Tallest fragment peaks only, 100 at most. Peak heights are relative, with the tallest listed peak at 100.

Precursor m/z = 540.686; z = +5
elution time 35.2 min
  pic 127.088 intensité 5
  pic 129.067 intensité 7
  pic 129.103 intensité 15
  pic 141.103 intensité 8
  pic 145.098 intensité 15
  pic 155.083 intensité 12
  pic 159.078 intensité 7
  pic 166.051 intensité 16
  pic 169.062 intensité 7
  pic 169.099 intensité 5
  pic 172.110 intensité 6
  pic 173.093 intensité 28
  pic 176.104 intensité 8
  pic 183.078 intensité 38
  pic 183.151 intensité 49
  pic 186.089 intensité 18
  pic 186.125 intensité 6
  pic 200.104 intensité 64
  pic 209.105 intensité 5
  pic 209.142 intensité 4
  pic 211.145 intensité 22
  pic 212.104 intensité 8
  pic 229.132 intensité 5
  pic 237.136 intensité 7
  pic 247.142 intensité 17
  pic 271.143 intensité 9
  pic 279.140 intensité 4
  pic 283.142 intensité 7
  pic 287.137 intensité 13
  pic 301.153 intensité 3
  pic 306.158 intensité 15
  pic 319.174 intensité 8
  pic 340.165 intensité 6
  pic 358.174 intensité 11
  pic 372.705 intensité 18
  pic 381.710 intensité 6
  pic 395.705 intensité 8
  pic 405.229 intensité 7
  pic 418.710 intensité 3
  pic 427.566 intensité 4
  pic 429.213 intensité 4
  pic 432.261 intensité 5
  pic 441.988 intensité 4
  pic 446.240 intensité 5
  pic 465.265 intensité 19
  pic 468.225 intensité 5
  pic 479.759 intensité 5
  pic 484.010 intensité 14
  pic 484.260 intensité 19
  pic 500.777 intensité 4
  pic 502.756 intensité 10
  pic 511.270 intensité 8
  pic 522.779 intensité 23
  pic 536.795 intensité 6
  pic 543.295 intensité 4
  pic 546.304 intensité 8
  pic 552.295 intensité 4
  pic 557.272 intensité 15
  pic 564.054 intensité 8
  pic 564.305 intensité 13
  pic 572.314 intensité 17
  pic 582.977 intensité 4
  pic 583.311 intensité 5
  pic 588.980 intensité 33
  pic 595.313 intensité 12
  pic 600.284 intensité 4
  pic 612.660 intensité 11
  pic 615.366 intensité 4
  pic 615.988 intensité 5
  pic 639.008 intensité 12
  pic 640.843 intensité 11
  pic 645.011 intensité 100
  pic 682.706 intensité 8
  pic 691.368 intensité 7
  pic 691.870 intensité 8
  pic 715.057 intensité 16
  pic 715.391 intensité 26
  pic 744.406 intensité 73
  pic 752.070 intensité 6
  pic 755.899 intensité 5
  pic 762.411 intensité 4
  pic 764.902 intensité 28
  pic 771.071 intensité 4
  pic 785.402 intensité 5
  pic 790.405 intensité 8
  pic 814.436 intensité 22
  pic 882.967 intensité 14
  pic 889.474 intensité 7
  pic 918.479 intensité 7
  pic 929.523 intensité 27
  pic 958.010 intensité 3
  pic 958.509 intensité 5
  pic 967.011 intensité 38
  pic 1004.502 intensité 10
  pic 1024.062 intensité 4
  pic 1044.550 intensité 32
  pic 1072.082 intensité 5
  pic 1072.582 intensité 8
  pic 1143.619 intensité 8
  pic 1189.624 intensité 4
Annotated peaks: [(319.174, "y3 +SGR"), (432.261, "y4 +I"), (546.304, "y5 +N"), (744.406, "y7 +PT"), (372.705, "y7^2+"), (929.523, "y9 +GK"), (465.265, "y9^2+"), (1044.550, "y10 +N[Deamidated]"), (522.779, "y10^2+"), (1143.619, "y11 +V"), (572.314, "y11^2+"), (640.843, "y12^2+ +H"), (427.566, "y12^3+"), (691.368, "y13^2+ +T"), (764.902, "y14^2+ +F"), (814.436, "y15^2+ +V"), (543.295, "y15^3+"), (882.967, "y16^2+ +H"), (588.980, "y16^3+"), (918.479, "y17^2+ +A"), (612.660, "y17^3+"), (967.011, "y18^2+ +P"), (645.011, "y18^3+"), (682.706, "y19^3+ +L"), (1072.082, "y20^2+ +P"), (715.057, "y20^3+"), (200.104, "b2 +AQ"), (271.143, "b3 +A"), (429.213, "b5 +TG"), (557.272, "b6 +Q"), (755.899, "y14-H2O^2+"), (958.010, "y18-H2O^2+"), (183.078, "b2-NH3"), (172.110, "a2"), (141.103, "int. PA-CO"), (145.098, "int. AT-CO"), (155.083, "int. AT-H2O"), (159.078, "int. TG"), (169.099, "int. PA"), (173.093, "int. AT"), (183.151, "int. PL-CO"), (186.089, "int. GQ"), (186.125, "int. GK"), (209.105, "int. AH"), (209.142, "int. HV-CO"), (211.145, "int. PL"), (237.136, "int. HV"), (283.142, "int. GQP"), (287.137, "int. TGQ"), (301.153, "int. QAT"), (306.158, "int. PAH"), (358.174, "int. QATG"), (405.229, "int. PAHV"), (552.295, "int. PAHVF"), (615.366, "int. PLPAHV"), (691.870, "y13^2+ 13C"), (715.391, "y20^3+ 13C"), (958.509, "y18-H2O^2+ 13C"), (1072.582, "y20^2+ 13C")]
Possible sequences: {"AQATGQPLPAHVFTHVN[Deamidated]GKPTNISGR": 0.99}
Elemental formula: C118H187N37O36; Monoisotopic mass: 2698.3939 Da; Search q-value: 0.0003; Precursor neutral mass: 2698.394 Da; Order not shown by the fragments: A1-Q2, T4-G5, G18-K19, P20-T21, S24-R26

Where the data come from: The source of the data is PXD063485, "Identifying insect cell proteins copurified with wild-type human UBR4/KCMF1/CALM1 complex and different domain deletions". Organism of origin: Trichoplusia ni. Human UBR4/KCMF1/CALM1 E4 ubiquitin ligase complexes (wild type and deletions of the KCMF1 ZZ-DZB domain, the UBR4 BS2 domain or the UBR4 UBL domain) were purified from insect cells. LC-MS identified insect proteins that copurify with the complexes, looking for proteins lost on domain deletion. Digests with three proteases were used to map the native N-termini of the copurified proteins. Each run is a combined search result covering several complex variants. Experimental condition: strain: High Five cells; material: purified recombinant human UBR4/KCMF1/CALM1 complex with copurified insect proteins; extract: HisTrap affinity and size-exclusion purification. Proteolytic enzyme: trypsin. Fragmentation was carried out by HCD, with Orbitrap Exploris 480 as the instrument.